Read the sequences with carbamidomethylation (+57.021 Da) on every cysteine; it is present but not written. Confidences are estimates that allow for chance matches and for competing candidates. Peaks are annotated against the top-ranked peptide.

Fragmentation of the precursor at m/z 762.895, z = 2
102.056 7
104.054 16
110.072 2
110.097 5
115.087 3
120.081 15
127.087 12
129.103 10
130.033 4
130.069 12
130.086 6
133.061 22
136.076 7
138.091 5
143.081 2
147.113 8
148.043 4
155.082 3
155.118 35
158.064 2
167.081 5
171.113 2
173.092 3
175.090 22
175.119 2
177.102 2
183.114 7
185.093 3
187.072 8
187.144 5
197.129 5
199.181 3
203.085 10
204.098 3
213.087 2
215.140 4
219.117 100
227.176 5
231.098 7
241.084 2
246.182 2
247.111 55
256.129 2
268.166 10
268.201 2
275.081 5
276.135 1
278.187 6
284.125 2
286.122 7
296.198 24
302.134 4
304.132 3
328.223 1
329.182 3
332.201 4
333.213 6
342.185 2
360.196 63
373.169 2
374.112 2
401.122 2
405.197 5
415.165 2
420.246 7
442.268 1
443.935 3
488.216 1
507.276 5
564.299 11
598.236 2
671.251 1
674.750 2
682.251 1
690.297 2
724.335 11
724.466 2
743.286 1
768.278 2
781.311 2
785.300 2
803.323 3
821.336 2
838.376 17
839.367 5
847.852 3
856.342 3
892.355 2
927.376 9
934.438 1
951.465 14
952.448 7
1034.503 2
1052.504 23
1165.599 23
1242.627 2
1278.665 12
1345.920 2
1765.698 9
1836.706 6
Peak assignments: 147.113 [y1] | 246.182 [y2] | 333.213 [y3] | 420.246 [y4] | 507.276 [y5] | 564.299 [y6] | 724.335 [y7] | 838.376 [y8] | 951.465 [y9] | 1052.504 [y10] | 1165.599 [y11] | 1278.665 [y12] | 247.111 [b2] | 360.196 [b3] | 129.103 [y1-H2O] | 130.086 [y1-NH3] | 821.336 [y8-NH3] | 934.438 [y9-NH3] | 1034.503 [y10-H2O] | 183.114 [b2-CH4SO] | 296.198 [b3-CH4SO] | 342.185 [b3-H2O] | 219.117 [a2] | 332.201 [a3] | 187.144 [int(LT-CO)] | 197.129 [int(LT-H2O)] | 199.181 [int(IL-CO)] | 215.140 [int(LT)] | 227.176 [int(IL)] | 275.081 [int(NC)] | 328.223 [int(ILT)] | 329.182 [int(TLN)] | 442.268 [int(LTLN)] | 104.054 [Imm-M]
Match: M(ox)VILTLNCGSSSVK, probability 0.99
PTMs: oxidation on M1 | Formula: C63H113N17O22S2 | Theoretical neutral mass: 1523.7688 Da | Intensity explained: 58% | Cleavages seen: 12 of 13 | Source protein: Acetate kinase (ackA, A0AA87TG05) | Neutral mass: 1523.775 Da

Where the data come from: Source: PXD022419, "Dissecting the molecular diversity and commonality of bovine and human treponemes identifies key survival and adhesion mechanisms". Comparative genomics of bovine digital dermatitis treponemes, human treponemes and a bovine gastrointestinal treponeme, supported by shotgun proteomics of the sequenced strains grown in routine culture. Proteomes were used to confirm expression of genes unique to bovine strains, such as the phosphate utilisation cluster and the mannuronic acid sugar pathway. Sample conditions: material: cell pellet. enzyme=trypsin. MS used: Q Exactive.